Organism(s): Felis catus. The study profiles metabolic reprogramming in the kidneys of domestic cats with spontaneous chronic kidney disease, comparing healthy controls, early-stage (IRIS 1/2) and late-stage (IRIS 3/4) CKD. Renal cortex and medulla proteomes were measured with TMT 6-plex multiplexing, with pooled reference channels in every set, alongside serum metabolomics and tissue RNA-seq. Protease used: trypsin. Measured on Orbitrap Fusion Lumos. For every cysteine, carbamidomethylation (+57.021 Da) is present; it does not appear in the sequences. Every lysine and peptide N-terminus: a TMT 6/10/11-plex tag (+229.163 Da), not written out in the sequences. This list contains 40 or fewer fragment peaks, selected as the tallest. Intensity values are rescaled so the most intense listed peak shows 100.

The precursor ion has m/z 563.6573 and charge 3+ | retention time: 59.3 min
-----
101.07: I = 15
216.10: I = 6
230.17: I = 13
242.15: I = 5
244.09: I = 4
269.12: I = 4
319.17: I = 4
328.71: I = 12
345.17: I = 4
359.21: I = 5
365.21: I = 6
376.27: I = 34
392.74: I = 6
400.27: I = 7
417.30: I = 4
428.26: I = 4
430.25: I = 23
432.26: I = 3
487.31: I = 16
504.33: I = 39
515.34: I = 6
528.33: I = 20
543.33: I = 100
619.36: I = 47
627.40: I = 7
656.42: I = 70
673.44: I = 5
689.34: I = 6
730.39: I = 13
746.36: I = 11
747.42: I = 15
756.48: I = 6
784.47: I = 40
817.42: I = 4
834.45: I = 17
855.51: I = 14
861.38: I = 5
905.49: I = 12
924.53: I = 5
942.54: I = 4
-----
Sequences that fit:
- EALLQASQDQK (prob. 99%)
Mods: only the fixed ones; Formula: C67[13C]8H127N17[15N]2O24; Monoisotopic mass: 1687.9510 Da; Error: -0.6 ppm; Share of listed intensity explained: 84%; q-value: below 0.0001; Source protein: FERM domain-containing protein (MSN, A0ABI7X2K5); Observed mass: 1687.950 Da; Order not fixed by the main ion series: none
Ions assigned: 376.27: y1; 504.33: y2; 619.36: y3; 747.42: y4; 834.45: y5; 905.49: y6; 359.21: b1; 430.25: b2; 543.33: b3; 656.42: b4; 784.47: b5; 855.51: b6; 942.54: b7; 487.31: y2-NH3; 730.39: y4-NH3; 365.21: y4-H2O^2; 817.42: y5-NH3; 924.53: b7-H2O; 515.34: a3; 756.48: a5; 216.10: internal SQ; 242.15: internal LQ; 244.09: internal QD; 101.07: imm(Q); 230.17: cleaved tag